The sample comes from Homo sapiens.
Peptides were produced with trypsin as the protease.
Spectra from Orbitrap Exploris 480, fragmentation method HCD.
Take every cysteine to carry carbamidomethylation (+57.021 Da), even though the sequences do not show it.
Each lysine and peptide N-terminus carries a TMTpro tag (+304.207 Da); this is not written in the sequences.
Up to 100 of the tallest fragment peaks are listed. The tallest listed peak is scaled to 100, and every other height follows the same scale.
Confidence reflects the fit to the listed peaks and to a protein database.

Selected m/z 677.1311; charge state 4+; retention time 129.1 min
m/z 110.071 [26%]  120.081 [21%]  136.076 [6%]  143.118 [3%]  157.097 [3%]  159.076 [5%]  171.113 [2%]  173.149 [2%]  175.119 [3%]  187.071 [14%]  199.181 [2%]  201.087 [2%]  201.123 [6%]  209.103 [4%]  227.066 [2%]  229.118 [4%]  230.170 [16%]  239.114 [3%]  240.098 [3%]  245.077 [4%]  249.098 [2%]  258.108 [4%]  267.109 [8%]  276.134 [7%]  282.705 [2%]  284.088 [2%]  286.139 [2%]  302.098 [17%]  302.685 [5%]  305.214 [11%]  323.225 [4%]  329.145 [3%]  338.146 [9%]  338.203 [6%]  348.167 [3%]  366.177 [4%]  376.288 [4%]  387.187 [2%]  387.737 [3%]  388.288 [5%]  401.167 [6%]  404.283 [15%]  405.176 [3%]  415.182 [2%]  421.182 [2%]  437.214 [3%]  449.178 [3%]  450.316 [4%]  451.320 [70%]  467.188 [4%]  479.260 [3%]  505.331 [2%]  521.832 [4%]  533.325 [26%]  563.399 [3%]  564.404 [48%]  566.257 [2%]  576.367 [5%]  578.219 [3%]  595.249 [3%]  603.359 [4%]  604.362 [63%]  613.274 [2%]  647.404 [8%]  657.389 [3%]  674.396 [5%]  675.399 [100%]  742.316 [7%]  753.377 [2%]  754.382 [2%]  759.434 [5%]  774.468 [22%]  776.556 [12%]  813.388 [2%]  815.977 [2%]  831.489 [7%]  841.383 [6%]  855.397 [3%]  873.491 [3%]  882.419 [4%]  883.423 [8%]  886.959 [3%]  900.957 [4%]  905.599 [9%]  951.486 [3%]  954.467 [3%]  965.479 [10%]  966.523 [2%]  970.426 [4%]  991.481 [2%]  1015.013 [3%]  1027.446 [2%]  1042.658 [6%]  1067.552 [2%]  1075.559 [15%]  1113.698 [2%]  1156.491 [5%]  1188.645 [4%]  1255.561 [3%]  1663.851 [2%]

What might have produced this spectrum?
VEAAVGEDLFQEAHEVILK, 99%

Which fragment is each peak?
675.399 -> b4 | 451.320 -> y1 | 604.362 -> b3 | 564.404 -> y2 | 110.071 -> imm H | 533.325 -> b2 | 774.468 -> b5 | 120.081 -> imm F | 302.098 -> int. GED | 404.283 -> b1 | 1075.559 -> b8 | 187.071 -> int. GE | 776.556 -> y4 | 305.214 -> tag ion | 965.479 -> b15^2+ | 905.599 -> y5 | 338.146 -> int. EAH | 267.109 -> int. HE | 647.404 -> a4 | 831.489 -> b6 | 276.134 -> int. FQ | 1042.658 -> y6 | 201.123 -> int. DL-CO | 401.167 -> int. VGED | 159.076 -> int. GE-CO | 576.367 -> a3 | 759.434 -> y10^2+ | 229.118 -> int. DL | 366.177 -> int. HEV | 209.103 -> int. AH | 376.288 -> a1 | 245.077 -> int. ED | 900.957 -> b14^2+ | 467.188 -> int. EAHE | 258.108 -> int. QE | 521.832 -> y6^2+ | 1188.645 -> b9 | 157.097 -> int. VG | 405.176 -> int. FQE | 240.098 -> int. QE-H2O | 873.491 -> y12^2+ | 143.118 -> int. AV-CO | 657.389 -> b4-H2O | 437.214 -> int. AHEV | 329.145 -> int. QEA | 1015.013 -> b16^2+ | 239.114 -> int. HE-CO | 348.167 -> int. HEV-H2O | 479.260 -> int. HEVI | 171.113 -> int. AV | 1113.698 -> y7 | 282.705 -> y2^2+ | 1663.851 -> b13 | 815.977 -> y11^2+ | 505.331 -> a2 | 286.139 -> int. VGE | 966.523 -> y14^2+ | 201.087 -> int. EA | 227.066 -> int. ED-H2O | 415.182 -> int. GEDL | 284.088 -> int. GED-H2O | 249.098 -> int. HE-H2O

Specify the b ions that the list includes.
b1, b2, b3, b4, b5, b6, b8, b9, b13, b14, b15 and b16.